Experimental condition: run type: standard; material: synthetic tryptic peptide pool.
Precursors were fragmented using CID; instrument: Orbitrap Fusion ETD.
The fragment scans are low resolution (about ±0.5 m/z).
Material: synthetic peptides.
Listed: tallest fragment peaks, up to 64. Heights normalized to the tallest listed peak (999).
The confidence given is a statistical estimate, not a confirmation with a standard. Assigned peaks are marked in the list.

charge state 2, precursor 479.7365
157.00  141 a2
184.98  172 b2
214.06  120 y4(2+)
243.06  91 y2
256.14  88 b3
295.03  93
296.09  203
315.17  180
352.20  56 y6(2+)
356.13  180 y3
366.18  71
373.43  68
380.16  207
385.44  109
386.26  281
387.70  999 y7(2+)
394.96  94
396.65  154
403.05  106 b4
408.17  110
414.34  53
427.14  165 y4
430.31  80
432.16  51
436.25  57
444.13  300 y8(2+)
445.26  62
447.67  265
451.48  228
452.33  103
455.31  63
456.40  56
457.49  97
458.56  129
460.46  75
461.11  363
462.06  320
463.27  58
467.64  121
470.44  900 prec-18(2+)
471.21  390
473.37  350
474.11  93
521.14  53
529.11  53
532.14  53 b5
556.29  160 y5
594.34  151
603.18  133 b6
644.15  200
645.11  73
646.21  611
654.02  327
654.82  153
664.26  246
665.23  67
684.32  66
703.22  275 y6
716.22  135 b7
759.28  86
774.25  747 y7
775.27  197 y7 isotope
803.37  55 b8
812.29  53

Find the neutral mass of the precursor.
957.458 Da, obtained as 2 × (m/z − 1.00728).

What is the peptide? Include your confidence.
ALAM(ox)EALSH, probability 0.99

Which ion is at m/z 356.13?
At m/z 356.13 the ion is y3, which denotes the last 3 residues (LSH), charge 1+.

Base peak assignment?
The identity of the m/z 387.70 peak is y7(2+): the last 7 residues (AMEALSH), charge 2+.

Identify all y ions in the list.
y2, y3, y4, y5, y6, y7 and y8.